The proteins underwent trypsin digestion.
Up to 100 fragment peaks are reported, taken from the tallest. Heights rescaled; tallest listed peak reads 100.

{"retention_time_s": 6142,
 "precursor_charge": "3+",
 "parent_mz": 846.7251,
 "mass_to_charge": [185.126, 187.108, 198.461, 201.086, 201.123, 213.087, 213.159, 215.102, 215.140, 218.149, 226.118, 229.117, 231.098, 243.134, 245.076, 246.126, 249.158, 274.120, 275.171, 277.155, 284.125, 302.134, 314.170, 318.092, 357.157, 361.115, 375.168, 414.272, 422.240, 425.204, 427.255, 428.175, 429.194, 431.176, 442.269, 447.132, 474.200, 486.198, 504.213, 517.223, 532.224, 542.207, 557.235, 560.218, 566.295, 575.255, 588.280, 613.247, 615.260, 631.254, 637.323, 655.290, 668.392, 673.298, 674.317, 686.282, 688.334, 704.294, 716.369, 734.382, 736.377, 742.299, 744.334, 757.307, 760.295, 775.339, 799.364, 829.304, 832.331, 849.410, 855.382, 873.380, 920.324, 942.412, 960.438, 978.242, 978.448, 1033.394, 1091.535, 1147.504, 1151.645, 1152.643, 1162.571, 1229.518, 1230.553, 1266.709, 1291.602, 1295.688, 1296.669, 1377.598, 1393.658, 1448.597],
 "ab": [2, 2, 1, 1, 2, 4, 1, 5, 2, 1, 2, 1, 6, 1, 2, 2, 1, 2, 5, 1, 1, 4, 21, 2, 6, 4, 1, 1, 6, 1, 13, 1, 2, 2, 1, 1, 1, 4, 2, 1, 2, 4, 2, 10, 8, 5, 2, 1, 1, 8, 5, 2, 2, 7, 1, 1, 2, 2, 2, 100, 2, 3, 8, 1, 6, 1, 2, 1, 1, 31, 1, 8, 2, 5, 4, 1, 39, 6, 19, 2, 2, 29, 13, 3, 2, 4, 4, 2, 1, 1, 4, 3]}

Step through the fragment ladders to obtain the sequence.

Since the precursor at m/z 846.7251 has charge 3+, its neutral mass is 2537.153 Da.

Start at 19.018 (water plus a proton) and follow the y series from the C-terminus:
y2 218.149: +199.131 = a gap (could be A + K, in either order)
y3 275.171: +57.022 = G
y4 422.240: +147.069 = F
y6 566.295: +144.055 = a gap (could be G + S, in either order)
y7 637.323: +71.028 = A
y8 734.382: +97.059 = P
y9 849.410: +115.028 = D
y10 978.448: +129.038 = E
y11 1091.535: +113.087 = L/I
y12 1162.571: +71.036 = A
y13 1291.602: +129.031 = E
Step from the final y ion to the whole peptide (MH+): 1246.56 = an unassigned stretch

Take a proton (1.007) as the start and read the b series from the N-terminus:
b2 201.123: +200.116 = a gap (could be L/I + S, or T + V, in either order)
b4 431.176: +230.053 = a gap consistent with D + D
b5 560.218: +129.042 = E
b6 673.298: +113.080 = L/I
b7 744.334: +71.036 = A
b8 873.380: +129.046 = E

Between the cleavages of b 873.380 and y 1291.602, by the precursor mass: 374.19 = an unassigned stretch

Sequence with mass gaps: <200.116><230.053>ELAE<374.19>EALEDPA<144.055>FG<199.131>. L is written for L/I.

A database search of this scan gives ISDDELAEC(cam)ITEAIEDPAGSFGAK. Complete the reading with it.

200.116 Da is IS, whose residues add up to 200.116.
230.053 Da is DD, whose residues add up to 230.054.
374.19 Da is C(cam)IT, whose residues add up to 374.162.
144.055 Da is GS, whose residues add up to 144.053.
199.131 Da is AK, whose residues add up to 199.132.
Peptide mass: 2537.148 Da (calculated).

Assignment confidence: firm, 99%
Fragment annotation:
ion	m/z
internal-LA	185.126
internal-AE	201.086
b2	201.123
internal-DP	213.087
internal-IT	215.140
y2	218.149
internal-PAG	226.118
internal-TE	231.098
internal-EL	243.134
internal-DE	245.076
internal-C(cam)I-28	246.126
internal-C(cam)I	274.120
y3	275.171
internal-DPA	284.125
internal-TEA	302.134
internal-ELA	314.170
internal-SDD	318.092
internal-C(cam)IT-18	357.157
internal-AEC(cam)	361.115
internal-C(cam)IT	375.168
y4	422.240
y9^2+	425.204
internal-DELA	429.194
b4	431.176
internal-SDDE	447.132
internal-LAEC(cam)	474.200
internal-EC(cam)IT	504.213
a5	532.224
b5-18	542.207
b5	560.218
y6	566.295
y7	637.323
b6-18	655.290
b6	673.298
y8-18	716.369
y8	734.382
b7	744.334
y9	849.410
b8-18	855.382
b8	873.380
y10-18	960.438
y10	978.448
y11	1091.535
y12	1162.571
b11-18	1229.518
y13	1291.602